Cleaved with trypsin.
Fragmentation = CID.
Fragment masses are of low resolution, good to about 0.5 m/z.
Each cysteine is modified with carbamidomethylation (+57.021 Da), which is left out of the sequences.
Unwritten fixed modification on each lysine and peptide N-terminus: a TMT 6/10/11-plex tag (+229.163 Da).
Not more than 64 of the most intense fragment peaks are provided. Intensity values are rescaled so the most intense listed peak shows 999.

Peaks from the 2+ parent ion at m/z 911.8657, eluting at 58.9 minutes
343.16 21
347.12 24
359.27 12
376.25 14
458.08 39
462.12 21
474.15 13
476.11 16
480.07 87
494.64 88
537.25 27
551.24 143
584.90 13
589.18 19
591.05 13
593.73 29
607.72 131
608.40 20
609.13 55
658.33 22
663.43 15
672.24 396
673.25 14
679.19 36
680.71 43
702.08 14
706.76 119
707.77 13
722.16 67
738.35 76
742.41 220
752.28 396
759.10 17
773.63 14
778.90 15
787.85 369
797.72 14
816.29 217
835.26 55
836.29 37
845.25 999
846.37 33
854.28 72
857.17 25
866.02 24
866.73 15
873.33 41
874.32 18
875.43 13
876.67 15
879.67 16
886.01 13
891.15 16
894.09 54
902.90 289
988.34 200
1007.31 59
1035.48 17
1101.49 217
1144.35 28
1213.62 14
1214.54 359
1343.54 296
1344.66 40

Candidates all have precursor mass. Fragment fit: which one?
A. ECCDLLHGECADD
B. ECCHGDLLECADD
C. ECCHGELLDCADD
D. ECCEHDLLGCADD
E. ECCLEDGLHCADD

B, ECCHGDLLECADD. Matched b and y ions per candidate: 12 for A, 21 for B, 13 for C, 10 for D and 9 for E.

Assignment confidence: 0.99
Labelled peaks: 462.12 [y4-18] | 480.07 [y4] | 494.64 [b6^2] | 551.24 [b7^2] | 607.72 [b8^2] | 609.13 [y5] | 672.24 [b9^2] | 679.19 [b3] | 722.16 [y6] | 752.28 [b10^2] | 787.85 [b11^2] | 816.29 [b4] | 835.26 [y7] | 836.29 [y7 iso1] | 845.25 [b12^2 or a5] | 873.33 [b5] | 874.32 [b5 iso1] | 902.90 [prec-18^2] | 988.34 [b6] | 1007.31 [y9] | 1101.49 [b7] | 1144.35 [y10] | 1214.54 [b8] | 1343.54 [b9] | 1344.66 [b9 iso1]